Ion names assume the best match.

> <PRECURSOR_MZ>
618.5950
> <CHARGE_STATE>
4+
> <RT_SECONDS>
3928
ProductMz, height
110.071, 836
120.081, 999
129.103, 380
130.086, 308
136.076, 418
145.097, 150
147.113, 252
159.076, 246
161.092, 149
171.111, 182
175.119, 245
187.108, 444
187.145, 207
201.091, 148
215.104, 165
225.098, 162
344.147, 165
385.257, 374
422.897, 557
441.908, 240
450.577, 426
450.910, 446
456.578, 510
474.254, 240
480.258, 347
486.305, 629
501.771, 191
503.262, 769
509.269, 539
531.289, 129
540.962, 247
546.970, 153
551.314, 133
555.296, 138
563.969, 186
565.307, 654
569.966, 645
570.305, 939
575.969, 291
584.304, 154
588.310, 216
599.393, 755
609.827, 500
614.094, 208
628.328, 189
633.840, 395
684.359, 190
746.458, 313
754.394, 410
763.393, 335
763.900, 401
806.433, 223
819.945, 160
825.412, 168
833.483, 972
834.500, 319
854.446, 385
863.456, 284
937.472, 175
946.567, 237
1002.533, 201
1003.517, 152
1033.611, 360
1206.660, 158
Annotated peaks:
- 175.119: y1 +R
- 385.257: y3 +PL
- 486.305: y4 +T
- 599.393: y5 +L
- 746.458: y6 +F
- 833.483: y7 +S
- 946.567: y8 +L
- 1033.611: y9 +S
- 565.307: b10++
- 633.840: b11++ +H
- 422.897: b11+++
- 684.359: b12++ +T
- 456.578: b12+++
- 480.258: b13+++ +A
- 763.393: b14++ +S
- 509.269: b14+++
- 819.945: b15++ +L
- 546.970: b15+++
- 863.456: b16++ +S
- 575.969: b16+++
- 754.394: b14-H2O++
- 854.446: b16-H2O++
- 614.094: precursor-H2O++++
- 159.076: int(AS)
- 171.111: int(LG)
- 110.071: imm H
- 120.081: imm F
- 763.900: b14++ isotope
Peptide matches:
1. RLGAAERDFIHTASLSFLTPLR (0.99)
Elemental formula: C111H179N33O31
Matched intensity: 54%
From protein: Endophilin-B2 (Sh3glb2, Q8R3V5)
Position in protein: 124-145
Organism: Mus musculus
Residues the ladder does not order: R1-I10, P20-L21

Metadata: The study's record names Homo sapiens and Mus musculus. Sample conditions: strain: C57BL/6; material: cerebellum; genotype: wild type; extract: whole tissue lysate (8 M urea); method: Orbitrap Exploris 480. Protease used: trypsin. The peptide ions were fragmented by HCD.